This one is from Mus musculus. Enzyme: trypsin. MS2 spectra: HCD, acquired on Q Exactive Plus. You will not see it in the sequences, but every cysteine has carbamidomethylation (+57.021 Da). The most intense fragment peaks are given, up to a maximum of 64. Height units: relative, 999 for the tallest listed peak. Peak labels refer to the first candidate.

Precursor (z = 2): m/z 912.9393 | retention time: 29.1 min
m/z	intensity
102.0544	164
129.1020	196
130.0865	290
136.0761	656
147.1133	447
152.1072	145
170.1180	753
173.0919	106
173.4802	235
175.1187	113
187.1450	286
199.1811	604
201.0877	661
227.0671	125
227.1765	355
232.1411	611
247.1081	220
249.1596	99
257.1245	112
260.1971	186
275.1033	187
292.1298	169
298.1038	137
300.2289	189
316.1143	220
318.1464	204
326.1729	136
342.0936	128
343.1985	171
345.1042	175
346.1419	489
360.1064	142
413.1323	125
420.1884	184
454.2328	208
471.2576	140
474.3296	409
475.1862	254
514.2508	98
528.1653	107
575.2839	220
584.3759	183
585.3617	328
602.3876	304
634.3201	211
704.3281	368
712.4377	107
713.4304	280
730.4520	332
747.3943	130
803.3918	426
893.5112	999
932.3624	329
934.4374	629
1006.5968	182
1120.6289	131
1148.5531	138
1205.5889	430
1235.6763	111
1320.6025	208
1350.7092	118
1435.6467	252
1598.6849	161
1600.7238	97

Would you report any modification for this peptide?
Yes, it is modified: hydroxyisobutyrylation on K7.

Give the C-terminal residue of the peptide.
R (arginine).

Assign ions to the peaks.
175.1187 → y1 +R
232.1411 → y2 +G
575.2839 → y5 +EVD
704.3281 → y6 +E
803.3918 → y7 +V
934.4374 → y8 +M
1148.5531 → y9 +K[hydroxyisobutyryl]
1205.5889 → y10 +G
1320.6025 → y11 +D
1435.6467 → y12 +D
1598.6849 → y13 +Y
227.1765 → b2 +IL
199.1811 → a2
102.0544 → imm(E)
136.0761 → imm(Y)

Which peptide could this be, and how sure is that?
ILYDDGK[hydroxyisobutyryl]MVEEVDGR
Estimated confidence: 0.90